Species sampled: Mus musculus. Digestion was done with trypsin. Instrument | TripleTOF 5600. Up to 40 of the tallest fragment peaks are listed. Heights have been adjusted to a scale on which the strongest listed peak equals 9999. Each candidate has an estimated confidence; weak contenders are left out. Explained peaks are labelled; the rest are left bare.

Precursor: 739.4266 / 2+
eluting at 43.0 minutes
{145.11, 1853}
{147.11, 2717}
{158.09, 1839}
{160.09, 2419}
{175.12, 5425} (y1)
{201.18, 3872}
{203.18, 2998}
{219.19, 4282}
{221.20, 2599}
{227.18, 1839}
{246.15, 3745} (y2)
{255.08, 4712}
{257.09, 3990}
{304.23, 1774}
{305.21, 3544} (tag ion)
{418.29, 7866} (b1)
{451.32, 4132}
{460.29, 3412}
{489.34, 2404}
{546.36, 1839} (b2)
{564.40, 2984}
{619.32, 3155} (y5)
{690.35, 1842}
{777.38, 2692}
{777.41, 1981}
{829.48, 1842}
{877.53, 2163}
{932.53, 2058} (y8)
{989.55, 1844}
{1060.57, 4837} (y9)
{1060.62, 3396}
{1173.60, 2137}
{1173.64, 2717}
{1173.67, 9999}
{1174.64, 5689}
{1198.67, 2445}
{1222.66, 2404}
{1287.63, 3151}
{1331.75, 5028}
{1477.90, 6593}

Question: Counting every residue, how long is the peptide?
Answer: Its length is 10 residues.

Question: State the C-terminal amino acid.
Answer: Arginine, symbol R.

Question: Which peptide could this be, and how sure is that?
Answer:
  [+304.2054]-LQLSLPFEAR (0.90)

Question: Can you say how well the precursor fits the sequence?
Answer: Calculated m/z 739.4376 implies an error of -14.9 ppm.

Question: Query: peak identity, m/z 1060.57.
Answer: The peak at m/z 1060.57 belongs to y9, i.e. the last 9 residues (QLSLPFEAR), charge 1+.

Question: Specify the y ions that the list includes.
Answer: y1, y2, y5, y8 and y9.

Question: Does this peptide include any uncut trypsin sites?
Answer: There are none.